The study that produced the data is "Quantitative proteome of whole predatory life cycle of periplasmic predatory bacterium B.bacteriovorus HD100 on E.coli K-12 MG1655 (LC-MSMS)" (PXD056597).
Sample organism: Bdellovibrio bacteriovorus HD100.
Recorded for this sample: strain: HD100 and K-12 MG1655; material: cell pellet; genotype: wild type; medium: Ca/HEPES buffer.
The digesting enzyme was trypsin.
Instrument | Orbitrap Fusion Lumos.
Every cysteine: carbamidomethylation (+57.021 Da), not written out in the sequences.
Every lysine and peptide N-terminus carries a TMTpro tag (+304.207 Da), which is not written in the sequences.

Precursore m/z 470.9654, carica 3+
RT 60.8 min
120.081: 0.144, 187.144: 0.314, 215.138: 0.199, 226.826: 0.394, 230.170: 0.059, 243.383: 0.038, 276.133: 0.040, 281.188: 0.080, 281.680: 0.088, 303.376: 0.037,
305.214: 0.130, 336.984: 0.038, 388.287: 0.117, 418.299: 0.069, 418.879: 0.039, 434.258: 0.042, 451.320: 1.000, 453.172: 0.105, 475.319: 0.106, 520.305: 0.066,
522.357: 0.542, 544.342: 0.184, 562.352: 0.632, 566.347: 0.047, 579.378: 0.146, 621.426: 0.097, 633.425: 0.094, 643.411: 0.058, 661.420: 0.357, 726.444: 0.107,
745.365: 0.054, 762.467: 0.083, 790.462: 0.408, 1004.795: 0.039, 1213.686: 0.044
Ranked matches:
1. LGSVEVAK (prob. 0.99)
Chemical formula: C51[13C]14H113N11[15N]4O18; Mass error: +0.3 ppm; Share of listed intensity explained: 63%; Bond coverage: 7 of 7; Organism: Bdellovibrio bacteriovorus; Order taken from the database: none
Interpreted peaks: whole tag = 305.21, b1 = 418.30, y1 = 451.32, b2 = 475.32, y2 = 522.36, b3-H2O = 544.34, b3 = 562.35, y3 = 621.43, a4 = 633.43, b4-H2O = 643.41, b4 = 661.42, a5 = 762.47, b5 = 790.46